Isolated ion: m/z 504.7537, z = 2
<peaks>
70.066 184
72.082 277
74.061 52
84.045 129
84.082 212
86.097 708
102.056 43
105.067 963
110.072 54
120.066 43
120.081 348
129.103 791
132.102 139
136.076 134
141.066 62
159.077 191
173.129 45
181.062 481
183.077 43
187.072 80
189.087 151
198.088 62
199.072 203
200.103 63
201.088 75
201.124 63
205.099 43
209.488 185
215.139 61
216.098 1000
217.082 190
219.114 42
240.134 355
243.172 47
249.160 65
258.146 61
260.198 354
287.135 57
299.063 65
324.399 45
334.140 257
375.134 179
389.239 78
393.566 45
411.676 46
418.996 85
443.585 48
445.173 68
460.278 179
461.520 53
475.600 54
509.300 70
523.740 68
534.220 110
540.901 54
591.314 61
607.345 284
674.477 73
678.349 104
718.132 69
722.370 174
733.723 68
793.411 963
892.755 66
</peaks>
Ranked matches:
1. SQADFAEKL (prob. 99%)
Molecular formula: C44H69N11O16
Precursor mass error: +0.5 ppm
Intensity explained: 54%
From protein: T-complex protein 11-like protein 1 (TCP11L1, Q9NUJ3)
Residues: 363-371
Protein's organism: Homo sapiens
Precursor neutral mass: 1007.493 Da
Residues the ladder does not order: S1-Q2
Peak identities: 84.045: imm(E-H2O) | 84.082: imm(K-NH3) | 86.097: imm(L/I) | 102.056: imm(E) | 120.081: imm(F) | 132.102: y1 | 159.077: internal-AD-CO | 183.077: internal-AE-H2O | 187.072: internal-AD | 198.088: b2-H2O | 199.072: b2-NH3 | 200.103: internal-QA | 201.088: internal-AE | 216.098: b2 | 219.114: internal-FA | 240.134: internal-EK-H2O | 243.172: y2-NH3 | 258.146: internal-EK | 260.198: y2 | 287.135: b3 | 334.140: internal-ADF | 389.239: y3 | 460.278: y4 | 607.345: y5 | 722.370: y6 | 793.411: y7

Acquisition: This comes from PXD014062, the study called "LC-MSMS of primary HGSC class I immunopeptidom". Organism: Homo sapiens. Conditions of this sample: material: ovarian tumor tissue; clinical group: high-grade serous ovarian carcinoma; extract: MHC class I immunoprecipitated peptides (W6/32). Was there a digestion step? No, the peptides were measured without protease treatment. The mass spectrometer used for acquisition was Q Exactive HF.